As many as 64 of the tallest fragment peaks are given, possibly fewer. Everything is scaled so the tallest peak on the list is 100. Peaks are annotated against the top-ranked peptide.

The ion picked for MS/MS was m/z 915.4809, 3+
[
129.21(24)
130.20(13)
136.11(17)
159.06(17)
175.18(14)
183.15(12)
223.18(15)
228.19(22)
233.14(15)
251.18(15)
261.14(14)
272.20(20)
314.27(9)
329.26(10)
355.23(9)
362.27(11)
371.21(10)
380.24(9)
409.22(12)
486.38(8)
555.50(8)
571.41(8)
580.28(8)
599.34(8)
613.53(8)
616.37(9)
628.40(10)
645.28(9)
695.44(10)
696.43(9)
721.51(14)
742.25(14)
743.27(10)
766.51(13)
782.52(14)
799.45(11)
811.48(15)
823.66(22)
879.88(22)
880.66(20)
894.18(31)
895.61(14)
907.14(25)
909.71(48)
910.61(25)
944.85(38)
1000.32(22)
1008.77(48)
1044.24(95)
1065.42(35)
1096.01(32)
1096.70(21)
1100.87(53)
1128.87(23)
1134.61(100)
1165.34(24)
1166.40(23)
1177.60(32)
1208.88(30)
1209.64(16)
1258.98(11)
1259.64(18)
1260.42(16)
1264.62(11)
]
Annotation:
1100.87: y20^2
909.71: precursor-18^3
1008.77: y18^2
944.85: y17^2
1065.42: y19^2
1208.88: y22^2
1165.34: y21^2
879.88: y16^2
228.19: b2
823.66: y15^2
272.20: y2
1259.64: y23^2
136.11: imm Y
175.18: y1
742.25: y14^2
895.61: y8
782.52: y7
409.22: y3
329.26: b3
695.44: y6
616.37: b6
599.34: b6-17
Hits:
1. LNTSEALQELYTGTISQISSAKHPR, 99%
PTMs: none
Theoretical neutral mass: 2743.4141 Da
Precursor error: +2.5 ppm
Intensity explained: 38%
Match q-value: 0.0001
Source protein: Microtubule-actin cross-linking factor 1, isoforms 1/2/3/4 (Macf1, Q9QXZ0)
Neutral mass: 2743.421 Da
Stretches of unproven order: L1-N2, T12-Q17, S20-K22

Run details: This one is from Mus musculus. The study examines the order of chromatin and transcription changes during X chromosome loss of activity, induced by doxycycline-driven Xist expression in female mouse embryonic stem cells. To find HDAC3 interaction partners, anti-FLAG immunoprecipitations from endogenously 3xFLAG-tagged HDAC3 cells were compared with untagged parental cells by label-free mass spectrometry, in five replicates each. Sample conditions: strain: TX1072 female embryonic stem cell line or derived clone; material: embryonic stem cell nuclear extract; extract: anti-FLAG immunoprecipitation, on-bead digest. For digestion, trypsin was used. The instrument was Orbitrap Fusion, and the fragmentation method was HCD. Fragments were measured at unit resolution, so match them within 0.5 m/z.